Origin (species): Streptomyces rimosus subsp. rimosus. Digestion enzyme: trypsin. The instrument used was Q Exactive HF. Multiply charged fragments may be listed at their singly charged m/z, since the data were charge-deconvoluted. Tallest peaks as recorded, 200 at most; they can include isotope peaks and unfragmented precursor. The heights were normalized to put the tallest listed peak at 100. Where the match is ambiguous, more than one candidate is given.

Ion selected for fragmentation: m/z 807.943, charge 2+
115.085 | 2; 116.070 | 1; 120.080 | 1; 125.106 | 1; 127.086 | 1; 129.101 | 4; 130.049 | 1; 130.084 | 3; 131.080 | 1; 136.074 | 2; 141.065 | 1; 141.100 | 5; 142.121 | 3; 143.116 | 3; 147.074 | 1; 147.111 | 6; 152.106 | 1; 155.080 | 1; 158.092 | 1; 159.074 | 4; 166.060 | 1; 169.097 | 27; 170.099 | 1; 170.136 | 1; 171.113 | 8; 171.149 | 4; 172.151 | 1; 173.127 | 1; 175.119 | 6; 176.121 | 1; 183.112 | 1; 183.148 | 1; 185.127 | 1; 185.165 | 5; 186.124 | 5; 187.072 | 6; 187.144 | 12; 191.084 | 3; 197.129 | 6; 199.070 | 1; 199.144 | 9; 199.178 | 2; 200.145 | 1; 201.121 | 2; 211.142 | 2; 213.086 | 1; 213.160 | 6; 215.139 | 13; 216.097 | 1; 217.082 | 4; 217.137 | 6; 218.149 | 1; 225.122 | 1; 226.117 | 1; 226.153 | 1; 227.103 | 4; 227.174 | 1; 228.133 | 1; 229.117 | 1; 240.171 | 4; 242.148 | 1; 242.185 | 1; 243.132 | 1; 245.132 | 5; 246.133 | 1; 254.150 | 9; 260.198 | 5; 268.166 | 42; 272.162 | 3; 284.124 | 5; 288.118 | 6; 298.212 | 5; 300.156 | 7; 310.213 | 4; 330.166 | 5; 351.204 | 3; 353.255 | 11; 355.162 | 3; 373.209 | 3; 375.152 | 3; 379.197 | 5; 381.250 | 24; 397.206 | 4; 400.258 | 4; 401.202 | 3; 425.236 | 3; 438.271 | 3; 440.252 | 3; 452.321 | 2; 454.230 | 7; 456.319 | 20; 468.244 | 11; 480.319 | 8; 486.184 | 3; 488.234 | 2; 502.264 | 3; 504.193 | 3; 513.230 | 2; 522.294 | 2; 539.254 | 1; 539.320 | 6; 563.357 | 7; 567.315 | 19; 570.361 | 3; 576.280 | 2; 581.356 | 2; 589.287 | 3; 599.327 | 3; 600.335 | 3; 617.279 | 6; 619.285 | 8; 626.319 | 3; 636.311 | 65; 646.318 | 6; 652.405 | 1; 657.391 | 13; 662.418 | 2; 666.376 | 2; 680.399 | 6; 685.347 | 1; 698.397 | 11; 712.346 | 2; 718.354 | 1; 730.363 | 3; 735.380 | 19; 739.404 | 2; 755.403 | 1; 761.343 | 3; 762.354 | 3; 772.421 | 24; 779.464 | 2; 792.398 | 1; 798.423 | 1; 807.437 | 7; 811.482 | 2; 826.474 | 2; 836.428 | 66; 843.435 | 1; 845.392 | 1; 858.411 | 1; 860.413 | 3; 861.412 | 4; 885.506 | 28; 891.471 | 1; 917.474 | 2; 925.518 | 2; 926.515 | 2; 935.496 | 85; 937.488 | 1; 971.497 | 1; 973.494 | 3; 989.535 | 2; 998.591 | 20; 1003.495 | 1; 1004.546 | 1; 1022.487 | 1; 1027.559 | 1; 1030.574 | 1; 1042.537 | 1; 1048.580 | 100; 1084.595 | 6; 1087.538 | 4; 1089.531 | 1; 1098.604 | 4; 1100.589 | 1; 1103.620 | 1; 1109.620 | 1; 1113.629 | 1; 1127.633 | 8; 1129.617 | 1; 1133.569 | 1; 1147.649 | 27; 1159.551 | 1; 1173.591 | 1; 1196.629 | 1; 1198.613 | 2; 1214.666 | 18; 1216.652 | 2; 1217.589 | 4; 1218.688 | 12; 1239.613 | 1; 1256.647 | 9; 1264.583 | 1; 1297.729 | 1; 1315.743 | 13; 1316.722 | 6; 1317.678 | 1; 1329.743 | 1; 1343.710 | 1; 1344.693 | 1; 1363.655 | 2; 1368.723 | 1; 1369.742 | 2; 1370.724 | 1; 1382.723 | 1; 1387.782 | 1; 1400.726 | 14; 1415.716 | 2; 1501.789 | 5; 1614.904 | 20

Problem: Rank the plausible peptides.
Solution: LGEPAVIVTVPGSGYR [99%]

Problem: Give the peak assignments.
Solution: 175.12 y1, 539.25 y5, 636.31 y6, 735.38 y7, 836.43 y8, 935.50 y9, 1048.58 y10, 1147.65 y11, 1218.69 y12, 1315.74 y13, 171.11 b2, 300.16 b3, 397.21 b4, 468.24 b5, 567.32 b6, 680.40 b7, 779.46 b8, 158.09 y1-NH3, 619.29 y6-NH3, 718.35 y7-NH3, 1030.57 y10-H2O, 1297.73 y13-H2O, 379.20 b4-H2O, 143.12 a2, 272.16 a3, 440.25 a5, 539.32 a6, 652.41 a7, 127.09 internal PG-CO, 155.08 internal PG, 169.10 internal PA, 185.17 internal VI-CO, 187.07 internal GE, 197.13 internal VP, 213.16 internal VI, 227.10 internal EP, 254.15 internal VPG, 268.17 internal PAV, 284.12 internal GEP, 355.16 internal GEPA, 381.25 internal PAVI, 480.32 internal PAVIV, 136.07 Y immonium, 170.10 internal PA+i, 176.12 y1+i

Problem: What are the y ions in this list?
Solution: y1, y5, y6, y7, y8, y9, y10, y11, y12 and y13.